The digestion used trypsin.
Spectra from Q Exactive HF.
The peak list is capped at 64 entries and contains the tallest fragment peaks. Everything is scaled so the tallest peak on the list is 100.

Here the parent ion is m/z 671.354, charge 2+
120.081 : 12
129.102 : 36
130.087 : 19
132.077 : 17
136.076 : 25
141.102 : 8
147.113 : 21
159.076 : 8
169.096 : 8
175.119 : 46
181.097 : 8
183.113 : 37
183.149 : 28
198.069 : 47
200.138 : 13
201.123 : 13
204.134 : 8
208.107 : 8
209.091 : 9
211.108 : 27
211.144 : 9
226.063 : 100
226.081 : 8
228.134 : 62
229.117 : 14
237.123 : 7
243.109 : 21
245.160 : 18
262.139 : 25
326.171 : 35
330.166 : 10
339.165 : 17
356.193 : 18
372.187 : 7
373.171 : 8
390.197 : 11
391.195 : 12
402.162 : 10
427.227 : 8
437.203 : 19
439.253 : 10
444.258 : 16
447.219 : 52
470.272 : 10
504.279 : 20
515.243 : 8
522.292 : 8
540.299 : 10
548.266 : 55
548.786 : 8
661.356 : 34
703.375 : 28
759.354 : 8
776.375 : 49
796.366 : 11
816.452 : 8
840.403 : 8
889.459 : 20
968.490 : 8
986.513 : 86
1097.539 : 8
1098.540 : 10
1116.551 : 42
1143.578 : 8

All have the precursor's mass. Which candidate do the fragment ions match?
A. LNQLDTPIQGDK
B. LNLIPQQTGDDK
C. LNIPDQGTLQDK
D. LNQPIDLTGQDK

The answer is D. Tally of matched b and y ions: 6 for A, 3 for B, 5 for C and 11 for D.

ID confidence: 0.99
Annotation:
  986.513 y9
  228.134 b2
  548.266 y5
  447.219 y4
  776.375 y7
  129.102 y1-H2O
  326.171 int PID
  661.356 y6
  183.149 int PI-CO
  211.108 b2-NH3
  262.139 y2
  147.113 y1
  243.109 int NQ
  889.459 y8
  130.087 y1-NH3
  356.193 b3
  339.165 b3-NH3
  229.117 int ID
  200.138 a2
  201.123 int ID-CO
  390.197 y3
  402.162 int TGQD
  439.253 int PIDL
  330.166 int DLT
  540.299 int PIDLT
  1098.540 y10-NH3 isotope
  211.144 int PI
  1097.539 y10-NH3
  548.786 y10-H2O^2+
  759.354 y7-NH3
  373.171 y3-NH3
  159.076 int TG
  372.187 y3-H2O